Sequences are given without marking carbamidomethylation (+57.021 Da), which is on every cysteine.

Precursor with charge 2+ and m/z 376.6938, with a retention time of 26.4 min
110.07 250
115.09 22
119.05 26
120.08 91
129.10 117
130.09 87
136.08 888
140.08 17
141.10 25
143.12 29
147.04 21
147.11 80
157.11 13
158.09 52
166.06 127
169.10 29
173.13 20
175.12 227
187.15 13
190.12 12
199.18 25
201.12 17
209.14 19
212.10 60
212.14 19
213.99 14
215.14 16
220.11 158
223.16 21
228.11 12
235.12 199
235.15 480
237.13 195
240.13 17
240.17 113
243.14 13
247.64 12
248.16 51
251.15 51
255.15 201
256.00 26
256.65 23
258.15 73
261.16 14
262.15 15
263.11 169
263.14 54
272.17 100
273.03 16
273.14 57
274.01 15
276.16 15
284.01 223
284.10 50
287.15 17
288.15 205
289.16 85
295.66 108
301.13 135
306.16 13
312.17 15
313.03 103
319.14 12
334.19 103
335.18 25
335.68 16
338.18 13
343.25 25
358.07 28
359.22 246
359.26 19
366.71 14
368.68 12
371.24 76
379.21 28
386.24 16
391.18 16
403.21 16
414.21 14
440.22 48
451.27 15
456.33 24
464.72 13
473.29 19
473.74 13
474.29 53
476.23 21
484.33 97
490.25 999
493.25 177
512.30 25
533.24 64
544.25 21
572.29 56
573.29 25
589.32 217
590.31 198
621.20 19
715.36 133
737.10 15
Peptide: YVSMPR
Probability correct: 98%
Error: +5.8 ppm
Backbone bonds with an ion: 5 of 5
Protein match: All-trans-retinol 13,14-reductase (RETSAT, Q6NUM9)
Location: 423-428
Taxon: Homo sapiens
Stretches of unproven order: none
Fragment matches:
| m/z | ion |
|---|---|
| 136.08 | immonium Y |
| 157.11 | y1-18 |
| 158.09 | y1-17 |
| 175.12 | y1 |
| 235.15 | a2 |
| 255.15 | y2-17 |
| 272.17 | y2 |
| 403.21 | y3 |
| 490.25 | y4 |
| 589.32 | y5 |

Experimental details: The sample was prepared from Homo sapiens. Digestion was done with trypsin. Fragmentation = HCD.